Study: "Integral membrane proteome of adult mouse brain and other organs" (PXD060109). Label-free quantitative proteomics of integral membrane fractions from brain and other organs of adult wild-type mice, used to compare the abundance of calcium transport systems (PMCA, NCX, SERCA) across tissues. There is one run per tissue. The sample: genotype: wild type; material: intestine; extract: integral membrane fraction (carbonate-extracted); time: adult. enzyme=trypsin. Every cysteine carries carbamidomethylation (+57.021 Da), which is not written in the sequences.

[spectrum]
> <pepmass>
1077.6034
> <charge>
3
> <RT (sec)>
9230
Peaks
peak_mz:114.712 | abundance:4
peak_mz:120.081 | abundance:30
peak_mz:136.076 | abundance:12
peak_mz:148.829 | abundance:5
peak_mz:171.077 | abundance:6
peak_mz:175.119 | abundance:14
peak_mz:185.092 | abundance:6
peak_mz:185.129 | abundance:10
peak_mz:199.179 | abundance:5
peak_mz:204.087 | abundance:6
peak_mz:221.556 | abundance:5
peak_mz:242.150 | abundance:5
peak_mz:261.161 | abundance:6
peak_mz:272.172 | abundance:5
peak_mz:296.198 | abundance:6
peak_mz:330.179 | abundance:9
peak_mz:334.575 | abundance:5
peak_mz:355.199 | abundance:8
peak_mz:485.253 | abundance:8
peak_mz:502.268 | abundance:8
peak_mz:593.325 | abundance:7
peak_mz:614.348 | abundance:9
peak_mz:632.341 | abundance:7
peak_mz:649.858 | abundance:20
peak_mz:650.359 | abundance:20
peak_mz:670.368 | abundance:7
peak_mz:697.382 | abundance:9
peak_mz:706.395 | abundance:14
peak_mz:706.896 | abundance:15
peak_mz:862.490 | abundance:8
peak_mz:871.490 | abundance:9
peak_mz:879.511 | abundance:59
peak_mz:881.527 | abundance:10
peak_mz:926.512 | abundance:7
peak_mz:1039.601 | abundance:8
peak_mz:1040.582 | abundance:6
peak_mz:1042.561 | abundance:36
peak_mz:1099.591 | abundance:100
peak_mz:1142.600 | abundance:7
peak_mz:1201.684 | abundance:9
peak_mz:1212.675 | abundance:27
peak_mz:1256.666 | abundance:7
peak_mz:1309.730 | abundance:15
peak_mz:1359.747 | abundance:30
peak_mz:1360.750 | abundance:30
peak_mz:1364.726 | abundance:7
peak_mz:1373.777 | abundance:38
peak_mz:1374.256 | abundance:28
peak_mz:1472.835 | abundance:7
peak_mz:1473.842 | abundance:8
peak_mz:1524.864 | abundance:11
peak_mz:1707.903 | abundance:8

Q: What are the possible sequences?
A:
1. LATSLGASEQALRLIFSIFLGYPLALFYR - 0.99

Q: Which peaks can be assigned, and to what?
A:
| m/z | ion |
|---|---|
| 175.12 | y1 |
| 485.25 | y3 |
| 879.51 | y7 |
| 1042.56 | y8 |
| 1099.59 | y9 |
| 1212.68 | y10 |
| 1359.75 | y11 |
| 1472.84 | y12 |
| 185.13 | b2 |
| 614.35 | b7 |
| 1142.60 | b12 |
| 649.86 | b13²⁺ |
| 706.40 | b14²⁺ |
| 1524.86 | b15 |
| 1373.78 | b26²⁺ |
| 862.49 | y7-NH3 |
| 1364.73 | y24-NH3²⁺ |
| 355.20 | b4-H2O |
| 697.38 | b14-H2O²⁺ |
| 871.49 | b17-NH3²⁺ |
| 242.15 | LGA internal |
| 261.16 | IF internal |
| 120.08 | immonium F |
| 136.08 | immonium Y |
| 650.36 | b13²⁺ iso1 |
| 706.90 | b14²⁺ iso1 |
| 1360.75 | y11 iso1 |
| 1473.84 | y12 iso1 |

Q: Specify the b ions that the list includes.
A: b2, b7, b12, b13, b14, b15 and b26.

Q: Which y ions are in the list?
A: y1, y3, y7, y8, y9, y10, y11 and y12.

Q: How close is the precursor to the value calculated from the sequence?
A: The calculated m/z equals 1077.6041; accordingly, the error equals -0.6 ppm.

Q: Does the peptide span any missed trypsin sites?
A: 1, C-terminal to R13.